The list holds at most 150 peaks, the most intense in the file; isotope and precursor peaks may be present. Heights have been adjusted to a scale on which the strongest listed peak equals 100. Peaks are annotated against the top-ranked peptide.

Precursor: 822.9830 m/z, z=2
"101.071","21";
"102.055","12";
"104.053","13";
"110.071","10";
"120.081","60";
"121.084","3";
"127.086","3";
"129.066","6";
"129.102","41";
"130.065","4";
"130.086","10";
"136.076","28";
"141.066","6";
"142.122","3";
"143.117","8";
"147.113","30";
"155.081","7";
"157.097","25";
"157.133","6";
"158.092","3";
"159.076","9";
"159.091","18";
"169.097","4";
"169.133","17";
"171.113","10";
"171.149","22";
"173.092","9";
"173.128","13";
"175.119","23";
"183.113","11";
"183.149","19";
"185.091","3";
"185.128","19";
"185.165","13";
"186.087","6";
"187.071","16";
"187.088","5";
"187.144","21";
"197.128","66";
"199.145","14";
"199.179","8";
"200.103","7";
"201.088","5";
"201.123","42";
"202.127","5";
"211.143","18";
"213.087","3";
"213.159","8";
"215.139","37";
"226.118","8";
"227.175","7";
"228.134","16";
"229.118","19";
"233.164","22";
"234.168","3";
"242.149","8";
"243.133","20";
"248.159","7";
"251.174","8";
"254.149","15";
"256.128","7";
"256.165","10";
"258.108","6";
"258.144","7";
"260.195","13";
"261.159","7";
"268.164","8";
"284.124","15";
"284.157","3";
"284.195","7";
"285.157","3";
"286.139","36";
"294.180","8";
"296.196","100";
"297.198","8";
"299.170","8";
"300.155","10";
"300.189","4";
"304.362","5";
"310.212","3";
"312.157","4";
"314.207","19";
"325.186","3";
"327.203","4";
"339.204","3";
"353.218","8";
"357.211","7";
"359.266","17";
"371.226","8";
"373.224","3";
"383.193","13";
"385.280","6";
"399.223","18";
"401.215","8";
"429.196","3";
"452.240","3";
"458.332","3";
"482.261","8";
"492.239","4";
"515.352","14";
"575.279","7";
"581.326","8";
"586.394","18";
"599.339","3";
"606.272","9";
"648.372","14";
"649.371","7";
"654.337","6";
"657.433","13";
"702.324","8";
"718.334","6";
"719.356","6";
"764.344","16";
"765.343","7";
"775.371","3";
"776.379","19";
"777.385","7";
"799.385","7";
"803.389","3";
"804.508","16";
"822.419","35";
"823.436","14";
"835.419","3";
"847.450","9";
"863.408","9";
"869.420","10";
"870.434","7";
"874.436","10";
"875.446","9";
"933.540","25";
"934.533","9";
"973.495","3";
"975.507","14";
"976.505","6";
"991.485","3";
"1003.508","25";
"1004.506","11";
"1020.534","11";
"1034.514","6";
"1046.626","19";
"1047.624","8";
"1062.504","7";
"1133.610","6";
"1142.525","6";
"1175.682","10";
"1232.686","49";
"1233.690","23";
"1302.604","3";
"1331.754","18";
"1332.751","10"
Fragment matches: 102.06 imm(E); 120.08 imm(F); 121.08 imm(F) isotope; 129.10 y1-H2O+; 130.09 y1-NH3+; 147.11 y1+; 187.14 a2+; 197.13 b2-H2O+; 200.10 internal-AAG; 215.14 b2+; 228.13 internal-AGV; 256.17 internal-VVG; 260.20 y2+; 286.14 internal-VGE; 296.20 b3-H2O+; 297.20 b3-H2O+ isotope; 299.17 internal-AAGV; 300.16 internal-GEI; 300.19 internal-TVV; 314.21 b3+; 327.20 internal-AGVV; 357.21 internal-TVVG; 359.27 y3+; 399.22 internal-VGEI; 429.20 internal-GEIE; 458.33 y4+; 515.35 y5+; 581.33 b6-H2O+; 586.39 y6+; 599.34 b6+; 657.43 y7+; 804.51 y8+; 933.54 y9+; 1046.63 y10+; 1047.62 y10+ isotope; 1175.68 y11+; 1232.69 y12+; 1233.69 y12+ isotope; 1331.75 y13+; 1332.75 y13+ isotope
Assignment: LTVVGEIEFAAGVVLK (almost certain, 99%)
Formula: C77H129N17O22
Theoretical neutral mass: 1643.9498 Da
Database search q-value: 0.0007
Protein: UTP--glucose-1-phosphate uridylyltransferase (PCOR1329_LOCUS81, A0ABN9P6H1)
Observed mass: 1643.951 Da
Stretches of unproven order: L1-T2

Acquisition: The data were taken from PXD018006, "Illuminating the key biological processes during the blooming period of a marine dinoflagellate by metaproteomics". The sample was prepared from Prorocentrum donghaiense. Sample conditions: material: cells (field phytoplankton); setting: coastal sea, dinoflagellate bloom area; extract: tryptic peptides, high-pH reversed-phase fraction. Enzymatic digestion was performed using trypsin. Spectra were acquired by HCD fragmentation; the instrument was Q Exactive HF.